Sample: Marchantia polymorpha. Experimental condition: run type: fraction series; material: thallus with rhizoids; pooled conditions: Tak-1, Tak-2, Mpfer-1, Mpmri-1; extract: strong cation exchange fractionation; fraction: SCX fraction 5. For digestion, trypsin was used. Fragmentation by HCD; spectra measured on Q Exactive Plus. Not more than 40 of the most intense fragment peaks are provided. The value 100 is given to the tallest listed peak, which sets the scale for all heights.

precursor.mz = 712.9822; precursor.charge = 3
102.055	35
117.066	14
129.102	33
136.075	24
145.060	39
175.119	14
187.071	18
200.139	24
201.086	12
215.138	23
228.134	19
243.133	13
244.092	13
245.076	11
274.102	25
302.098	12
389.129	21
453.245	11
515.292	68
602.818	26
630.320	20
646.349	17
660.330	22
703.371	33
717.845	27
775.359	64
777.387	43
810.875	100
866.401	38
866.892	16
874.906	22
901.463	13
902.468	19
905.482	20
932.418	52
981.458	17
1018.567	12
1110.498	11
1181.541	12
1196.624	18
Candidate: SGEDQADDDGELKFDGPVSR
Reliability: 0.99
Other candidates: -
Modifications: none | Chemical formula: C87H133N25O38 | Stretches of unproven order: S1-G2, G10-E11, G16-S19
Labelled peaks:
102.055	35 E immonium
117.066	14 a2
129.102	33 unknown
136.075	24 unknown
145.060	39 b2
175.119	14 y1
187.071	18 int. GE
200.139	24 unknown
201.086	12 unknown
215.138	23 int. EL-CO
228.134	19 unknown
243.133	13 int. EL
244.092	13 int. DQ
245.076	11 int. ED
274.102	25 b3
302.098	12 int. GED
389.129	21 b4
453.245	11 y8++
515.292	68 y5
602.818	26 y11++
630.320	20 y6
646.349	17 unknown
660.330	22 y12++
703.371	33 unknown
717.845	27 y13++
775.359	64 y14++
777.387	43 y7
810.875	100 y15++
866.401	38 unknown
866.892	16 unknown
874.906	22 y16++
901.463	13 unknown
902.468	19 unknown
905.482	20 y8
932.418	52 y17++
981.458	17 unknown
1018.567	12 y9
1110.498	11 unknown
1181.541	12 unknown
1196.624	18 unknown